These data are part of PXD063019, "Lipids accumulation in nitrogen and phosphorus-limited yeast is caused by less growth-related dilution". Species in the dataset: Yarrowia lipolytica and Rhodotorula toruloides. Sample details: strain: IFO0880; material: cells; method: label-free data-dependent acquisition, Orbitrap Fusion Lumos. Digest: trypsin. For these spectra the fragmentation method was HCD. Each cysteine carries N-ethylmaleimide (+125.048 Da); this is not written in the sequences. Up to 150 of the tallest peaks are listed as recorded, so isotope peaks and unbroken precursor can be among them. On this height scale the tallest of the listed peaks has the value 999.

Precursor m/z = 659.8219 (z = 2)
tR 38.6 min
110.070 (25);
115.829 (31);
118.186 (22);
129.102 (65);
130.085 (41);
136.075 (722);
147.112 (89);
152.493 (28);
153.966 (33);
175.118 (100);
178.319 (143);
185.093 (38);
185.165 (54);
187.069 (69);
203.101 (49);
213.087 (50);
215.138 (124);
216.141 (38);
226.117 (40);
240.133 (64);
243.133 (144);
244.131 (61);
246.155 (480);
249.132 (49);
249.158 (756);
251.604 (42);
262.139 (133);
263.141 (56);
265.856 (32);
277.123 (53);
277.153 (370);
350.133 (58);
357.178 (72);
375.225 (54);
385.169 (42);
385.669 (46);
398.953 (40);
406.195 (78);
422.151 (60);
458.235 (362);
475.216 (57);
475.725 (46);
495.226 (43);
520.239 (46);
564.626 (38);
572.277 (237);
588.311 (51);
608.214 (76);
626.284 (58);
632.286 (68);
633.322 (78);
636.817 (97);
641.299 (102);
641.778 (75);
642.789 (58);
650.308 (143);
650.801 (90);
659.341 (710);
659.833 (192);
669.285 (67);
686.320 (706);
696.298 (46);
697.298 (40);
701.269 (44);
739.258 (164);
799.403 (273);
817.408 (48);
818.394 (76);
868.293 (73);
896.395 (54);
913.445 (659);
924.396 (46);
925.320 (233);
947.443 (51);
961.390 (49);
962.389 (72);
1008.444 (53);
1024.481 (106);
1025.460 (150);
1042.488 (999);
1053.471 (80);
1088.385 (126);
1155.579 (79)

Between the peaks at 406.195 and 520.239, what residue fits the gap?
The residue matching the gap of 114.044 is asparagine (N), residue mass 114.043.

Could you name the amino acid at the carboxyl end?
Arginine, written R.

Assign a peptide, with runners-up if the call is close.
1. YLENLNNPDAR - secure, 99%

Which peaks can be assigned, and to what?
imm Y = 136.075 | y1+ = 175.118 | internal-PD-CO = 185.093 | internal-DA = 187.069 | internal-PD = 213.087 | internal-LE-CO = 215.138 | internal-LE-CO iso1 = 216.141 | internal-LE = 243.133 | y2+ = 246.155 | a2+ = 249.158 | b2+ = 277.153 | internal-LEN = 357.178 | b3+ = 406.195 | y4+ = 458.235 | b4+ = 520.239 | y5+ = 572.277 | b5+ = 633.322 | y6+ = 686.320 | y7+ = 799.403 | y8+ = 913.445 | y9-H2O+ = 1024.481 | y9-NH3+ = 1025.460 | y9+ = 1042.488 | y10+ = 1155.579